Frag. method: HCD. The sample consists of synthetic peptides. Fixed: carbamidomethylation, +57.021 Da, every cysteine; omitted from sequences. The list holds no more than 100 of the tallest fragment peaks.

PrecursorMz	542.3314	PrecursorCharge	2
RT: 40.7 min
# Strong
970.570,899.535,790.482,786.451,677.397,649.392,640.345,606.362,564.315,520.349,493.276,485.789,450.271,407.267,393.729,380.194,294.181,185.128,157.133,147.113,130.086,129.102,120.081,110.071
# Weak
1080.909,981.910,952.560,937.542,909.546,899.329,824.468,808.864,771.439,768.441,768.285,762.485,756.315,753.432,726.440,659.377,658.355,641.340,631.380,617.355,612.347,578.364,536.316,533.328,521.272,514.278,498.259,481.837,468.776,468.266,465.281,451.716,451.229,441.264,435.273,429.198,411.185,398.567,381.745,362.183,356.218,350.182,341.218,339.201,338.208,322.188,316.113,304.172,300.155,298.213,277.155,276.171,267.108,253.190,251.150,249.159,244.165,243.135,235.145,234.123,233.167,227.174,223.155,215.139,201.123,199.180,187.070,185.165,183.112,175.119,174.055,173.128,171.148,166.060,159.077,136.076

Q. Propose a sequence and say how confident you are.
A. IAIHELLFK
How sure: 99%
Other contenders: none

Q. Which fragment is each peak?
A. 393.729 is y6++ | 786.451 is y6 | 450.271 is y7++ | 485.789 is y8++ | 185.128 is b2 | 677.397 is b6 | 649.392 is y5 | 147.113 is y1 | 157.133 is a2 | 899.535 is y7 | 294.181 is y2 | 564.315 is b5 | 790.482 is b7 | 970.570 is y8 | 129.102 is y1-H2O | 493.276 is int(IHEL) | 120.081 is Imm-F | 110.071 is Imm-H | 130.086 is y1-NH3 | 520.349 is y4 | 407.267 is y3 | 380.194 is int(IHE) | 251.150 is int(IH) | 435.273 is b4 | 937.542 is b8 | 451.229 is int(AIHE) | 267.108 is int(HE) | 243.135 is int(EL) | 276.171 is y2-H2O | 322.188 is int(AIH) | 362.183 is int(IHE-H2O) | 631.380 is y5-H2O | 768.441 is y6-H2O | 227.174 is int(LL) | 223.155 is int(IH-CO) | 199.180 is int(LL-CO) | 762.485 is a7 | 536.316 is a5 | 215.139 is int(EL-CO) | 356.218 is int(ELL) | 338.208 is int(ELL-H2O) | 533.328 is precursor-H2O++ | 441.264 is y7-H2O++ | 952.560 is y8-H2O | 298.213 is b3 | 339.201 is b6++ | 277.155 is y2-NH3

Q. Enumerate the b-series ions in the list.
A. b2, b3, b4, b5, b6, b7 and b8.

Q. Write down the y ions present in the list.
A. y1, y2, y3, y4, y5, y6, y7 and y8.

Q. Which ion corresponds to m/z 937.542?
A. m/z 937.542 is assigned as b8, that is, the first 8 residues (IAIHELLF), charge 1+.